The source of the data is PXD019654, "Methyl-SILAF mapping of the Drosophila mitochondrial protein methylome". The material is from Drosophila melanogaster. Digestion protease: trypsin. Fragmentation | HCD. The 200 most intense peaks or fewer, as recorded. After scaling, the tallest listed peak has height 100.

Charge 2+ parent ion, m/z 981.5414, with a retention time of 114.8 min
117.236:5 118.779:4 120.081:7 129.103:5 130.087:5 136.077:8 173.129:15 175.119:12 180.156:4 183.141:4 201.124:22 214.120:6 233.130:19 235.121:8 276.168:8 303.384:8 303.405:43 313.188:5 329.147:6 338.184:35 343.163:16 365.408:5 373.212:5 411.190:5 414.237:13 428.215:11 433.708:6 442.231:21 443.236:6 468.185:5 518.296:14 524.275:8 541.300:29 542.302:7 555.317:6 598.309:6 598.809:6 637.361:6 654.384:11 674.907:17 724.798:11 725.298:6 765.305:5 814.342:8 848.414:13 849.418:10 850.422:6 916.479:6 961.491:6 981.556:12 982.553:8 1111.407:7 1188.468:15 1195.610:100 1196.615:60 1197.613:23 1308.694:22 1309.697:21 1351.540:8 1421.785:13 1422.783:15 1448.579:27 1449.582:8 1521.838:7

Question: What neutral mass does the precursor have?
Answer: Evaluating 2 × (m/z − 1.00728) gives 1961.068 Da.

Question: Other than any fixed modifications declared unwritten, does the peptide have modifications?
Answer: Negative.

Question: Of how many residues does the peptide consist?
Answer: A total of 18 residues.

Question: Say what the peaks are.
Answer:
175.119: y1
276.168: y2
518.296: y4
848.414: y8
961.491: y9
1195.610: y11
598.309: y11^2
1308.694: y12
1421.785: y13
343.163: b3
442.231: b4
541.300: b5
654.384: b6
916.479: y17-NH3^2
524.275: b5-NH3
637.361: b6-NH3
201.124: a2
414.237: a4
214.120: internal-NV
235.121: internal-PH
313.188: internal-NVV
329.147: internal-DNV
428.215: internal-DNVV
443.236: b4+i
542.302: b5+i
598.809: y11^2+i
849.418: y8+i
850.422: y8+2i
1196.615: y11+i
1197.613: y11+2i
1309.697: y12+i
1422.783: y13+i

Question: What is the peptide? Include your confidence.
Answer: LDNVVILPHIGSADIETR
Confidence: 0.99
Alternative assignments: nothing close

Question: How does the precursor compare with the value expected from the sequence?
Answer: The error is +5.1 ppm, given a calculated m/z of 981.5364.

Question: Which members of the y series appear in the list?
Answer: y1, y2, y4, y8, y9, y11, y12 and y13.

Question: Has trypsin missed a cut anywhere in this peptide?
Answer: Missed cleavages: none.